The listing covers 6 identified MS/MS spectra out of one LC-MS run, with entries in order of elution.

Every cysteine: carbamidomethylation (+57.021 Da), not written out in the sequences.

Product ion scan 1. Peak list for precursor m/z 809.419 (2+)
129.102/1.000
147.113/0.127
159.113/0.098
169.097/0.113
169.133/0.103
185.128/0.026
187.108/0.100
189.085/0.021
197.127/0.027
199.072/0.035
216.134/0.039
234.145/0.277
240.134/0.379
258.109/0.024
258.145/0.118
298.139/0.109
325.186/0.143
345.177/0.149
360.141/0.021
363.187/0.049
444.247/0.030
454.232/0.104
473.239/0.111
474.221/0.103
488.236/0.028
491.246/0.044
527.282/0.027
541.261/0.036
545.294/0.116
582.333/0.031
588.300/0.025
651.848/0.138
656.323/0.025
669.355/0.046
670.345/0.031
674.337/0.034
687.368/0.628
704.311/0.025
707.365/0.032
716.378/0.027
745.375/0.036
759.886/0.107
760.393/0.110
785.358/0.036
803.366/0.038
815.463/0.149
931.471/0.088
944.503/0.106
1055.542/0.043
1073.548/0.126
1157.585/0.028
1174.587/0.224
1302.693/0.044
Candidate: VSEKTEEKPVQESK (0.99)
Elemental formula: C68H116N18O27 | From protein: Chemotaxis protein CheA (cheA, F7IW68) | Measured neutral mass: 1616.823 Da
Fragment matches:
- y1-H2O, 129.102
- y1, 147.113
- a2, 159.113
- b2-H2O, 169.097
- internal-PV-CO, 169.133
- b2, 187.108
- internal-PV, 197.127
- y2-H2O, 216.134
- y2, 234.145
- internal-EK-H2O, 240.134
- internal-QE, 258.109
- internal-EK, 258.145
- b3-H2O, 298.139
- internal-PVQ, 325.186
- y3-H2O, 345.177
- internal-TEE, 360.141
- y3, 363.187
- b4, 444.247
- internal-PVQE, 454.232
- y4-H2O, 473.239
- y4-NH3, 474.221
- internal-EKTE, 488.236
- y4, 491.246
- b5-H2O, 527.282
- internal-PVQES, 541.261
- b5, 545.294
- y11 2+, 651.848
- b6-H2O, 656.323
- y6-H2O, 669.355
- y6-NH3, 670.345
- b6, 674.337
- y6, 687.368
- y12-H2O 2+, 707.365
- y12 2+, 716.378
- y13 2+, 759.886
- y13 2+ 13C, 760.393
- y7, 815.463
- b8, 931.471
- y8, 944.503
- y9-H2O, 1055.542
- y9, 1073.548
- y10, 1174.587
- y11, 1302.693

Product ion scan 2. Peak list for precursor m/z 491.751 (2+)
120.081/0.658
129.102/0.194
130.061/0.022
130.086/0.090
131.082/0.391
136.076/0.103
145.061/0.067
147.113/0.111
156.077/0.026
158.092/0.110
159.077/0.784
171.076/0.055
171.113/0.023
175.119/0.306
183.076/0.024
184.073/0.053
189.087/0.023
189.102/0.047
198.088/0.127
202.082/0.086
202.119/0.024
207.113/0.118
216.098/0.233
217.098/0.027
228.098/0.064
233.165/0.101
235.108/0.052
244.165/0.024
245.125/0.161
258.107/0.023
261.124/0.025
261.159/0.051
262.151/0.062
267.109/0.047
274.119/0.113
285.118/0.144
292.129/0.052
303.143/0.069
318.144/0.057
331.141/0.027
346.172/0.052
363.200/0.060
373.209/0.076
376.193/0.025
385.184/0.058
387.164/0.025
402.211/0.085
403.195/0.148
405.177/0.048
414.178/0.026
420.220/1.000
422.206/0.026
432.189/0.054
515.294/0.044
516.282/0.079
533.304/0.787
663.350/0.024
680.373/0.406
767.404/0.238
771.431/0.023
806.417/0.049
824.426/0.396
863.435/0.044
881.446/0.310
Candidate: TGGSFLGTSR (0.99)
Elemental formula: C41H67N13O15 | From protein: ATP-dependent 6-phosphofructokinase (pfk, Q73RM4) | Measured neutral mass: 981.487 Da
Fragment matches:
- imm F, 120.081
- a2, 131.082
- internal-GS, 145.061
- y1-NH3, 158.092
- b2, 159.077
- internal-TS-H2O, 171.076
- internal-LG, 171.113
- y1, 175.119
- internal-GGS-H2O, 184.073
- internal-TS, 189.087
- b3-H2O, 198.088
- internal-GGS, 202.082
- internal-SF-CO, 207.113
- b3, 216.098
- internal-SF-H2O, 217.098
- internal-FL-CO, 233.165
- internal-SF, 235.108
- y2-NH3, 245.125
- internal-FL, 261.159
- y2, 262.151
- internal-GSF-H2O, 274.119
- b4-H2O, 285.118
- internal-GSF, 292.129
- y3-NH3, 346.172
- y3, 363.200
- y4-H2O, 402.211
- y4-NH3, 403.195
- y4, 420.220
- b5-H2O, 432.189
- y5-H2O, 515.294
- y5-NH3, 516.282
- y5, 533.304
- y6-NH3, 663.350
- y6, 680.373
- y7, 767.404
- y8-H2O, 806.417
- y8, 824.426
- y9-H2O, 863.435
- y9, 881.446

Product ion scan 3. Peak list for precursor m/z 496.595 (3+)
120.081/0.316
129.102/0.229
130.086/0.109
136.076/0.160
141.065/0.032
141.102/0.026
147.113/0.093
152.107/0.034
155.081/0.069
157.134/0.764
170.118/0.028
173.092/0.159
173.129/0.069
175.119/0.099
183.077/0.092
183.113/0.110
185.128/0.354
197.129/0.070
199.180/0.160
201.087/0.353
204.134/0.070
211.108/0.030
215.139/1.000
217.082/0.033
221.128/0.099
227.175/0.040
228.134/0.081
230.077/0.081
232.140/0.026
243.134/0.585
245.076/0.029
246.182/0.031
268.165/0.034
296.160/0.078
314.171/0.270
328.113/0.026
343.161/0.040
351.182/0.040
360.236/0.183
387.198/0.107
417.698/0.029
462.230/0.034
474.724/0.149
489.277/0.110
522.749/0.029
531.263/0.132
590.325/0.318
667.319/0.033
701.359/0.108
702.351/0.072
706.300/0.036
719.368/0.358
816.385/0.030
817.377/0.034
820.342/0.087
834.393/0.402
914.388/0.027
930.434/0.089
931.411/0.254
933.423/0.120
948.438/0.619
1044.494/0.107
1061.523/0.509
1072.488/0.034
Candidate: LEAILNDETERGK (0.99)
Elemental formula: C62H106N18O24 | From protein: Rhodanese-like domain protein (TDE_2591, Q73K26) | Measured neutral mass: 1486.763 Da
Fragment matches:
- y1-H2O, 129.102
- y1-NH3, 130.086
- y1, 147.113
- internal-AI-CO, 157.134
- internal-EA-CO, 173.092
- internal-EA-H2O, 183.077
- internal-AI, 185.128
- internal-IL-CO, 199.180
- internal-EA, 201.087
- y2, 204.134
- a2, 215.139
- internal-DE-CO, 217.082
- internal-IL, 227.175
- internal-LN, 228.134
- internal-ND, 230.077
- b2, 243.134
- internal-DE, 245.076
- b3-H2O, 296.160
- b3, 314.171
- internal-LND, 343.161
- y6-H2O 2+, 351.182
- y3, 360.236
- internal-TER, 387.198
- y7 2+, 417.698
- y8 2+, 474.724
- y4, 489.277
- y9-NH3 2+, 522.749
- y9 2+, 531.263
- y5, 590.325
- y6-H2O, 701.359
- y6, 719.368
- y7-H2O, 816.385
- y7, 834.393
- y8-H2O, 930.434
- y8-NH3, 931.411
- y8, 948.438
- y9-NH3, 1044.494
- y9, 1061.523

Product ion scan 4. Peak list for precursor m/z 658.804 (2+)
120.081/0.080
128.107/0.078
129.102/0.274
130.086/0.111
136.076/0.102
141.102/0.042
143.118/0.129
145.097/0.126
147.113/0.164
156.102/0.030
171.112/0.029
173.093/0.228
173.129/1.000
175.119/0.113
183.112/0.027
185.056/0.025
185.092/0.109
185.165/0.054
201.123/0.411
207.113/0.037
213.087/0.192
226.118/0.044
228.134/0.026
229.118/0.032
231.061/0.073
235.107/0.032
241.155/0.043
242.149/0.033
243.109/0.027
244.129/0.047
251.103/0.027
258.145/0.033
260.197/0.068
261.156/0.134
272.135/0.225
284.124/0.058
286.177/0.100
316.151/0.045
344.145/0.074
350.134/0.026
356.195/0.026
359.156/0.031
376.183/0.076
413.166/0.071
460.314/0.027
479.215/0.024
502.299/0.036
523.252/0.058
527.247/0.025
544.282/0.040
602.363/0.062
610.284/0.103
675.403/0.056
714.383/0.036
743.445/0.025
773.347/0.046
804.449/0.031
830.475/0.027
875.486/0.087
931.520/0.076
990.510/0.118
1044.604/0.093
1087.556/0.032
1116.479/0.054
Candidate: SIDDLYSFDNK (0.99)
Elemental formula: C58H85N13O22 | From protein: Glycine cleavage system P protein, subunit 1 (gcvP1, Q73M84) | Measured neutral mass: 1315.593 Da
Fragment matches:
- imm F, 120.081
- y1-H2O, 129.102
- y1-NH3, 130.086
- imm Y, 136.076
- y1, 147.113
- a2, 173.129
- b2-H2O, 183.112
- b2, 201.123
- internal-SF-CO, 207.113
- internal-DD, 231.061
- internal-SF, 235.107
- y2-NH3, 244.129
- internal-YS, 251.103
- y2, 261.156
- b3, 316.151
- internal-IDD, 344.145
- internal-SFD, 350.134
- y3-NH3, 359.156
- y3, 376.183
- b4-H2O, 413.166
- internal-DLYS, 479.215
- y4, 523.252
- y5, 610.284
- y6, 773.347
- y9, 1116.479
Further peaks fit a co-eluting peptide: DIPDAETNSLLK (2+, m/z 658.34): b2 229.118, y2 260.197, y4 460.314, y6 675.403, y7 804.449, y8 875.486, y9 990.510

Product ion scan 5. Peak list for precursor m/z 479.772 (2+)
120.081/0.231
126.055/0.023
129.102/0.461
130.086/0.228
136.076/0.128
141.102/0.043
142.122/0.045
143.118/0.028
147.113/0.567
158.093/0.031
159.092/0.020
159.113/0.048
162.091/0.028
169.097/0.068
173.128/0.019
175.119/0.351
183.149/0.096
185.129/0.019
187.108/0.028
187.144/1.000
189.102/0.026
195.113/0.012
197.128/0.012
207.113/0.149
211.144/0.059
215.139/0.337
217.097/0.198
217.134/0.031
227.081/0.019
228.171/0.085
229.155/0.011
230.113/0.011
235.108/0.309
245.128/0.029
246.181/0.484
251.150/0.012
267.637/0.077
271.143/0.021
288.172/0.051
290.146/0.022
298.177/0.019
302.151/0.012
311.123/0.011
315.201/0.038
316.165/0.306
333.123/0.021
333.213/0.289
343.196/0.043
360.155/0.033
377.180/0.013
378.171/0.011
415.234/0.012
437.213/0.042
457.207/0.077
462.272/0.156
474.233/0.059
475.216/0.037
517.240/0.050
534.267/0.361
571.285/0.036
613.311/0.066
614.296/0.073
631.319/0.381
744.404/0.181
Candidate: TILPPFDR (0.99)
Elemental formula: C45H71N11O12 | From protein: Dihydrolipoyl dehydrogenase (lpdA, Q73M80) | Measured neutral mass: 957.529 Da
Fragment matches:
- imm F, 120.081
- y1-NH3, 158.093
- y1, 175.119
- internal-LP-CO, 183.149
- a2, 187.144
- internal-PP, 195.113
- b2-H2O, 197.128
- internal-LP, 211.144
- b2, 215.139
- internal-PF-CO, 217.134
- internal-PF, 245.128
- y4 2+, 267.637
- y2, 290.146
- y5 2+, 316.165
- internal-PFD, 360.155
- y3, 437.213
- internal-PPFD, 457.207
- y4-NH3, 517.240
- y4, 534.267
- y5-H2O, 613.311
- y5-NH3, 614.296
- y5, 631.319
- y6, 744.404

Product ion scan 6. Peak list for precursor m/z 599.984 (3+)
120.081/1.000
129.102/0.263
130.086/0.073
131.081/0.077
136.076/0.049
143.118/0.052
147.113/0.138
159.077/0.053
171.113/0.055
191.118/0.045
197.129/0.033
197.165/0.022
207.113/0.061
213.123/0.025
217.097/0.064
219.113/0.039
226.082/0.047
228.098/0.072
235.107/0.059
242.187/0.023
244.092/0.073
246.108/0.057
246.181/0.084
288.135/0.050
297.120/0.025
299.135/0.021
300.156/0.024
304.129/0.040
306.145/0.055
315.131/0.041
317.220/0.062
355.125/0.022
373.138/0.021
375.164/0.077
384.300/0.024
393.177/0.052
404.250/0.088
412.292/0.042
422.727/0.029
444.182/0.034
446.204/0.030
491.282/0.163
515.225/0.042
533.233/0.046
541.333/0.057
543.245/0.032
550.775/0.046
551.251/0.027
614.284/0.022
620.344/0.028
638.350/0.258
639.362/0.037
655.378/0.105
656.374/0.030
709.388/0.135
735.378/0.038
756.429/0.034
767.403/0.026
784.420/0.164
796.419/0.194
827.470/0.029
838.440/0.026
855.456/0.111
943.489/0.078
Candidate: KLGLENEAFSAFSSAVK (0.99)
Elemental formula: C81H128N20O26 | From protein: TPR domain protein (TDE_1127, Q73NM5) | Measured neutral mass: 1796.930 Da
Fragment matches:
- imm F, 120.081
- y1-H2O, 129.102
- y1-NH3, 130.086
- internal-SA-CO, 131.081
- internal-LG-CO, 143.118
- y1, 147.113
- internal-SA, 159.077
- internal-LG, 171.113
- internal-AF-CO, 191.118
- internal-FS-CO, 207.113
- internal-FS-H2O, 217.097
- internal-AF, 219.113
- internal-EN-H2O, 226.082
- internal-SSA-H2O, 228.098
- internal-FS, 235.107
- b2, 242.187
- internal-EN, 244.092
- internal-SSA, 246.108
- y2, 246.181
- internal-AFS-H2O, 288.135
- internal-NEA-H2O, 297.120
- internal-GLE, 300.156
- internal-AFS, 306.145
- internal-NEA, 315.131
- y3, 317.220
- internal-ENE-H2O, 355.125
- internal-ENE, 373.138
- a4, 384.300
- internal-SAFS, 393.177
- y4, 404.250
- b4, 412.292
- y5, 491.282
- b5, 541.333
- y6-H2O, 620.344
- y6, 638.350
- b6, 655.378
- y7, 709.388
- a7, 756.429
- b7, 784.420
- y8, 796.419
- b8, 855.456
- y9, 943.489

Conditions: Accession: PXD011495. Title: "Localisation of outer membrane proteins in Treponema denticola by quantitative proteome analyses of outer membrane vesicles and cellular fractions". In terms of species, the sample is from Treponema denticola ATCC 35405. Experimental condition: strain: ATCC 35405. Digestion protease: trypsin. Measurements were performed with Q Exactive as the instrument.